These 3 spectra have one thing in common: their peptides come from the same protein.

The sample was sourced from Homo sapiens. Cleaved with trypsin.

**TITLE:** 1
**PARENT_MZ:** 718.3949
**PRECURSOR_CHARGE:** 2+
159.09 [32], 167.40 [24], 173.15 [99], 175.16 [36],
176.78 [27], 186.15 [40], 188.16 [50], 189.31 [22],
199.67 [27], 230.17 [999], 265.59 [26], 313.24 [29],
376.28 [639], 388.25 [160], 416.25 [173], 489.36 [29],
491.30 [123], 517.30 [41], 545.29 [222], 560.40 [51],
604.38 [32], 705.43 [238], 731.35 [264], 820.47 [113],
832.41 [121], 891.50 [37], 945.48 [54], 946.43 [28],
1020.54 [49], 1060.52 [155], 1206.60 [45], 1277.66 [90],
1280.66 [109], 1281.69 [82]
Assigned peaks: 376.28 y(1) +K[TMT6plex]; 491.30 y(2) +D; 604.38 y(3) +L; 705.43 y(4) +T; 820.47 y(5) +D; 891.50 y(6) +A; 1020.54 y(7) +E; 416.25 b(1) +[TMT6plex]-W; 545.29 b(2) +E; 731.35 b(4) +AD; 832.41 b(5) +T; 945.48 b(6) +L; 1060.52 b(7) +D; 388.25 a(1); 517.30 a(2); 159.09 Imm-W; 230.17 whole tag
Ranked matches:
- [TMT6plex]-WEADTLDK[TMT6plex]: 99%

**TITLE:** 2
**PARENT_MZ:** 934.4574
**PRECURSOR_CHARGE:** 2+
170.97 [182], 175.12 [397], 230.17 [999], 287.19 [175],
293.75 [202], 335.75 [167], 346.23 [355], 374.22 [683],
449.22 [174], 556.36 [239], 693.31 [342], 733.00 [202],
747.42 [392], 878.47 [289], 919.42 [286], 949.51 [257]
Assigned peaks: 175.12 y(1) +R; 693.31 y(5); 919.42 y(7) +PE; 287.19 b(1) +[TMT6plex]-G; 374.22 b(2) +S; 747.42 b(5) +PLY; 878.47 b(6) +M; 949.51 b(7) +A; 346.23 a(2); 230.17 whole tag
Ranked matches:
- [TMT6plex]-GSPLYMAPEMVC[Carbamidomethyl]QR: 99%

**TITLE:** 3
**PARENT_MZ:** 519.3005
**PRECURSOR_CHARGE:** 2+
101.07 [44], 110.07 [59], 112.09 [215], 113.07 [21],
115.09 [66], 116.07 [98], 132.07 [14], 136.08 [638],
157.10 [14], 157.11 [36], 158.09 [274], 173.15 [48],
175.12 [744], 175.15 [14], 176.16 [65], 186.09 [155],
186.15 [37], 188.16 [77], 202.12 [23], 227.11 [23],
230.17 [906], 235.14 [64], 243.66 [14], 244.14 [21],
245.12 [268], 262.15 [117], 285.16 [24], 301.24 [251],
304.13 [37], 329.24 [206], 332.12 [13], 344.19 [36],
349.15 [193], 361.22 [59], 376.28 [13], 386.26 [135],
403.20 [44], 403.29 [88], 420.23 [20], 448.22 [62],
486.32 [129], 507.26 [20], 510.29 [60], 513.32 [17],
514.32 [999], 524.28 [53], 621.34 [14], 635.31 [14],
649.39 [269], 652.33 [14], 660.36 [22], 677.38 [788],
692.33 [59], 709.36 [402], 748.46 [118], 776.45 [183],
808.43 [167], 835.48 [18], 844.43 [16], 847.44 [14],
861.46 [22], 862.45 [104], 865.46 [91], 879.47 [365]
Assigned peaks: 175.12 y(1) +R; 262.15 y(2) +S; 361.22 y(3) +V; 524.28 y(4) +Y; 709.36 y(6) +GQ; 329.24 b(1) +[TMT6plex]-V; 386.26 b(2) +G; 514.32 b(3) +Q; 677.38 b(4) +Y; 776.45 b(5) +V; 157.11 y(1)-H2O; 158.09 y(1)-NH3; 244.14 y(2)-H2O; 245.12 y(2)-NH3; 344.19 y(3)-NH3; 507.26 y(4)-NH3; 635.31 y(5)-NH3; 692.33 y(6)-NH3; 660.36 b(4)-NH3; 301.24 a(1); 486.32 a(3); 649.39 a(4); 748.46 a(5); 510.29 p-H2O++; 186.09 int(GQ); 349.15 int(GQY); 448.22 int(GQYV); 101.07 Imm-Q; 112.09 Imm-R-NH3; 136.08 Imm-Y; 230.17 whole tag
Ranked matches:
- [TMT6plex]-VGQYVSR: 99%

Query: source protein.
Serine/threonine-protein kinase ULK3 (ULK3, Q6PHR2).

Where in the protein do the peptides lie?
GSPLYMAPEMVCQR (175-188), VGQYVSR (334-340), WEADTLDK (451-458).

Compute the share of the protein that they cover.
29 of 472 residues (6%).